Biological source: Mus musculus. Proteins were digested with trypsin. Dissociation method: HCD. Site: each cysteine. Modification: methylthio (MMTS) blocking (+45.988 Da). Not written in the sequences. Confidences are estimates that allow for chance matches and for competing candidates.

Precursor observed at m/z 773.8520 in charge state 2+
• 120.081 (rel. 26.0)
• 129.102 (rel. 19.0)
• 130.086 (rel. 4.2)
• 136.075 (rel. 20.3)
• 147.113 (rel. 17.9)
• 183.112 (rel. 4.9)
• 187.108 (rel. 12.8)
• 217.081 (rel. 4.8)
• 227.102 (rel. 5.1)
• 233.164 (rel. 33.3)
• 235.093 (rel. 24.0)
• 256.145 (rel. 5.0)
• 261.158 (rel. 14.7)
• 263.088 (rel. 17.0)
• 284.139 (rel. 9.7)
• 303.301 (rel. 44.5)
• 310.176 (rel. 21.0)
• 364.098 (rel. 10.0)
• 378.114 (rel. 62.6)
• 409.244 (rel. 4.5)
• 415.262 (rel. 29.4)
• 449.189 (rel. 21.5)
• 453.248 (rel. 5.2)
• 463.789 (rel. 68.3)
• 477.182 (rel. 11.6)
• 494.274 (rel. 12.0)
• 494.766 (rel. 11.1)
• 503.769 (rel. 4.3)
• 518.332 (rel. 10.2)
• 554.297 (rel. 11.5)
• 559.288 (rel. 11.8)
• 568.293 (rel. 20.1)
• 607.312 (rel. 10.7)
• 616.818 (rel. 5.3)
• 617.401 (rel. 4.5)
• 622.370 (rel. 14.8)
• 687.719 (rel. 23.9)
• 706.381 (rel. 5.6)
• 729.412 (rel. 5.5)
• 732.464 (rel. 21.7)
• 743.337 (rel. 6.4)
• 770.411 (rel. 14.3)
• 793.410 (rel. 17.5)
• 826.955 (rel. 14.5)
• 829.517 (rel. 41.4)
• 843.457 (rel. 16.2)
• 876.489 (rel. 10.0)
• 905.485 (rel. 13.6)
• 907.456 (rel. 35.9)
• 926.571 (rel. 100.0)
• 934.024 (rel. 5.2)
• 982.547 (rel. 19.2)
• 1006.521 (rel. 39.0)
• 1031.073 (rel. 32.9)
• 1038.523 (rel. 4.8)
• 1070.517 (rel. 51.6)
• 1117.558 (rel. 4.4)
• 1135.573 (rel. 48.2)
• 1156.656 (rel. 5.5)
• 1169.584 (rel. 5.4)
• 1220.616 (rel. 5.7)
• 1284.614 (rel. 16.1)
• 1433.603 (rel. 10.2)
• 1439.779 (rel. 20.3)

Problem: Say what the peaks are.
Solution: {"129.102": "y1-H2O", "130.086": "y1-NH3", "136.075": "Y immonium", "147.113": "y1", "235.093": "a2", "263.088": "b2", "364.098": "CDV internal", "378.114": "b3", "449.189": "a4", "477.182": "b4", "607.312": "y5", "706.381": "y6", "729.412": "y7-CH4SO", "793.410": "y7", "843.457": "y8-CH4SO", "907.456": "y8", "1006.521": "y9-CH4SO", "1070.517": "y9", "1169.584": "y10", "1220.616": "y11-CH4SO", "1284.614": "y11", "1433.603": "y12"}

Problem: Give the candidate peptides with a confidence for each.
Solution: ICDVYNSVM[Oxidation]DVVK
Estimated confidence: 0.99
Not ruled out: none close
Further peaks fit a co-eluting peptide: LFPPWIKPADTEPPPLLVYK, charge 3, m/z 774.44; its peaks: b2 261.158, y2 310.176, y3 409.244, y6 732.464, y7 829.517, y8 926.571, y10 1156.656, y13 1439.779